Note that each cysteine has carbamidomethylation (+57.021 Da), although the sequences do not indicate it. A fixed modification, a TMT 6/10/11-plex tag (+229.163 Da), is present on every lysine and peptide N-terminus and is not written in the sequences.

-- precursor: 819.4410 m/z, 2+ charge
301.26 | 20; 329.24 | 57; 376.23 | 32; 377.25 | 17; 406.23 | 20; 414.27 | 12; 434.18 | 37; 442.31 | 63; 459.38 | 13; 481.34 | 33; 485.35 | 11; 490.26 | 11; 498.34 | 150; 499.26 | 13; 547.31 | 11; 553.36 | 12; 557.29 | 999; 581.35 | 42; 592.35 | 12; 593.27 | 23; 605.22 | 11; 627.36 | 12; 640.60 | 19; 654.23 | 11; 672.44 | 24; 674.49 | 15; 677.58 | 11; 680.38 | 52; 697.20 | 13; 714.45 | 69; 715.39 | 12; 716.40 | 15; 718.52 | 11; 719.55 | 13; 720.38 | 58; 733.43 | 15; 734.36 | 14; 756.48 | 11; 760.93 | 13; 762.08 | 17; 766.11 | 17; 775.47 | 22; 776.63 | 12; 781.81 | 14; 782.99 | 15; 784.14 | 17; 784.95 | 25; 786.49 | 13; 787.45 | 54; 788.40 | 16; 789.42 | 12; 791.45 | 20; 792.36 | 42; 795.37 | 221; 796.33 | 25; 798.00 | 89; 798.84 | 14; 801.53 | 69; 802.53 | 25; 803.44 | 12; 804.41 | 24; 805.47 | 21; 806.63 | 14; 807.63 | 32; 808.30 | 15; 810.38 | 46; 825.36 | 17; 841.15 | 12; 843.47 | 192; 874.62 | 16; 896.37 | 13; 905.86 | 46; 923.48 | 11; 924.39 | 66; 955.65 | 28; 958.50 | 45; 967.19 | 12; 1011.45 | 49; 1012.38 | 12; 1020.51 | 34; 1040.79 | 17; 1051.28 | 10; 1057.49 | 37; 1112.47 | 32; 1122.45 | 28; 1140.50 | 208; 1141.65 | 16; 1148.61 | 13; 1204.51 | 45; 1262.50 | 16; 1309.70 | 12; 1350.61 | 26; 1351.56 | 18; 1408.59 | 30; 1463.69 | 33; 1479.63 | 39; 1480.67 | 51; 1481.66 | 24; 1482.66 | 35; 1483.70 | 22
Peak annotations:
y4: 498.34
y6: 714.45
y7: 843.47
y8: 958.50
y9: 1057.49
y10: 1204.51
b2: 434.18
b3: 581.35
b4: 680.38
b5: 795.37
b6: 924.39
b7: 1011.45
b8: 1140.50
b10: 1350.61
b11: 1463.69
y4-NH3: 481.34
b8-H2O: 1122.45
a8: 1112.47
p-H2O(2+): 810.38
y4 13C: 499.26
y6 13C: 715.39
b5 13C: 796.33
b7 13C: 1012.38
b8 13C: 1141.65
b10 13C: 1351.56
Best hit: GFFVDESEPLLR
Estimated probability: 99%
Alternatives: none in contention
Mods: only the fixed ones; Formula: C73[13C]4H117N16[15N]O22; Calculated monoisotopic mass: 1636.8664 Da; Explained intensity: 36%; Bond coverage: 9 of 11; Species: Homo sapiens; Stretches of unproven order: G1-F2, P9-L10

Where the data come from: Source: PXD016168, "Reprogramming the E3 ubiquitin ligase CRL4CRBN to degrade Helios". In terms of species, the sample is from Homo sapiens. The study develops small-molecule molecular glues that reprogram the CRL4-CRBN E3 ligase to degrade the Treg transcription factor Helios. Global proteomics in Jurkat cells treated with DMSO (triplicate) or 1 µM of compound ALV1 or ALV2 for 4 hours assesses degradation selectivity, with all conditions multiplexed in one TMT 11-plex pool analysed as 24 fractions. The enzyme used for digestion was trypsin. Instrument used: Orbitrap Fusion Lumos. Fragmentation used: CID. Fragment tolerance: 0.5 m/z.